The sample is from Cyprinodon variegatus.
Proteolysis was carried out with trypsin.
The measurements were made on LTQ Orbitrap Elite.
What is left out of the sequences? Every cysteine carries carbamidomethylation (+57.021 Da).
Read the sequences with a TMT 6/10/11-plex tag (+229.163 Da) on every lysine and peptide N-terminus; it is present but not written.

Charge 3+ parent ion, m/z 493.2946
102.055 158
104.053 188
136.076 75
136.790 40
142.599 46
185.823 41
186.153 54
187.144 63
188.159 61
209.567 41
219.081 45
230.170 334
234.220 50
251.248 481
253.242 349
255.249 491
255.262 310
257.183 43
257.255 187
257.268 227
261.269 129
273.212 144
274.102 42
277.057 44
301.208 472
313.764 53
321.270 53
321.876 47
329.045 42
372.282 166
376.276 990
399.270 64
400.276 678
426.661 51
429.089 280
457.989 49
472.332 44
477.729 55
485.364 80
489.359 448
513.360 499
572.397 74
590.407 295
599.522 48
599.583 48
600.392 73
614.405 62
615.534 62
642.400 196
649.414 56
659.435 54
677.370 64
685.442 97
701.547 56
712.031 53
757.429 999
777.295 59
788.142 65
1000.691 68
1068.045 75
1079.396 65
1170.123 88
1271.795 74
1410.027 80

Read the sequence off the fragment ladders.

The uncharged mass of the precursor at m/z 493.2946 (3+) is 1476.862 Da.

y ions in order from the C-terminus, measured from water plus a proton (19.018):
y1 376.276: +357.258 = K(+229.16)
y2 489.359: +113.083 = L/I
y3 590.407: +101.048 = T
End of the y ladder to MH+: 887.46 = a gap that this step does not resolve

b series, reading in from the N-terminus, initial value a proton (1.007):
b1 301.208: +300.201 = A with the terminal +229.16
b2 400.276: +99.068 = V
b3 513.360: +113.084 = L/I
b4 642.400: +129.040 = E
b5 757.429: +115.029 = D

From b 757.429, y 590.407 and the neutral mass: 131.04 = M

The sequence assigned to this spectrum is AVLEDMTLK, and its computed mass is 1476.863 Da. The mass differences alone cannot distinguish L from I.

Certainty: secure, 99%
Identified fragments:
Imm-E 102.055
Imm-M 104.053
cleaved tag 230.170
a1 273.212
b1 301.208
a2 372.282
y1 376.276
b2 400.276
y2-NH3 472.332
a3 485.364
y2 489.359
b3 513.360
y3-H2O 572.397
y3 590.407
a4 614.405
b4 642.400
b5 757.429